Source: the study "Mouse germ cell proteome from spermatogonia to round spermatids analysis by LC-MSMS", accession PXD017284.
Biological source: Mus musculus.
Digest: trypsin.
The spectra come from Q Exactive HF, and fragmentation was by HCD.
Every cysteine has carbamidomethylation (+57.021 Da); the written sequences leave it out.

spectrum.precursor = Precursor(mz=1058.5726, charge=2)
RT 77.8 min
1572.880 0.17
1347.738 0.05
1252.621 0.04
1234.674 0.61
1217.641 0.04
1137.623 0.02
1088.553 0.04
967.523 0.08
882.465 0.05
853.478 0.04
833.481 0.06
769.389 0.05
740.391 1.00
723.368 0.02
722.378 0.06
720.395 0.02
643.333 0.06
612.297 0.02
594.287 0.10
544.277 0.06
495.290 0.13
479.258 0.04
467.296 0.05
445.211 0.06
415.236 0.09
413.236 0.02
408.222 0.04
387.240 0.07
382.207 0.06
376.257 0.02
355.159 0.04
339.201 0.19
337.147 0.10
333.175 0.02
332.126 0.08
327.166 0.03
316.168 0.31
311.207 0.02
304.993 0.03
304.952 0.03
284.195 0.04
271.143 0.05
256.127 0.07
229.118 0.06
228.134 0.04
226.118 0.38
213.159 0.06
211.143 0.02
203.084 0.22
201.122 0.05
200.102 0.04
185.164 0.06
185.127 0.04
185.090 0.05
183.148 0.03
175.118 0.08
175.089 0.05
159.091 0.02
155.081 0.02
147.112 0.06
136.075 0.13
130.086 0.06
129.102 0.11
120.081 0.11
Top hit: MALVEPQIPGINIPPNVADK
P(correct): 99%
Chemical formula: C95H158N24O28S; Bonds covered: 13 of 19; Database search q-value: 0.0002; Protein: Exosome complex exonuclease RRP44 (Dis3, Q9CSH3); Residues: 925-944
Assignments:
m/z 129.102: y1-H2O
m/z 130.086: y1-NH3
m/z 147.112: y1
m/z 155.081: internal PG
m/z 175.089: a2
m/z 183.148: internal IP-CO
m/z 185.127: internal AL
m/z 185.164: internal LV-CO
m/z 201.122: internal VE-CO
m/z 203.084: b2
m/z 211.143: internal IP
m/z 213.159: internal LV
m/z 226.118: internal PQ
m/z 228.134: internal IN
m/z 229.118: internal VE
m/z 284.195: internal ALV
m/z 316.168: b3
m/z 333.175: y3
m/z 337.147: internal EPQ-H2O
m/z 339.201: internal PQI
m/z 355.159: internal EPQ
m/z 382.207: internal PGIN
m/z 387.240: a4
m/z 408.222: internal PPNV
m/z 413.236: internal ALVE
m/z 415.236: b4
m/z 479.258: internal PPNVA
m/z 495.290: internal PGINI
m/z 544.277: b5
m/z 594.287: internal PPNVAD
m/z 643.333: y6
m/z 722.378: y7-H2O
m/z 723.368: y7-NH3
m/z 740.391: y7
m/z 769.389: b7
m/z 853.478: y8
m/z 882.465: b8
m/z 967.523: y9
m/z 1137.623: y11
m/z 1217.641: y12-NH3
m/z 1234.674: y12
m/z 1572.880: y15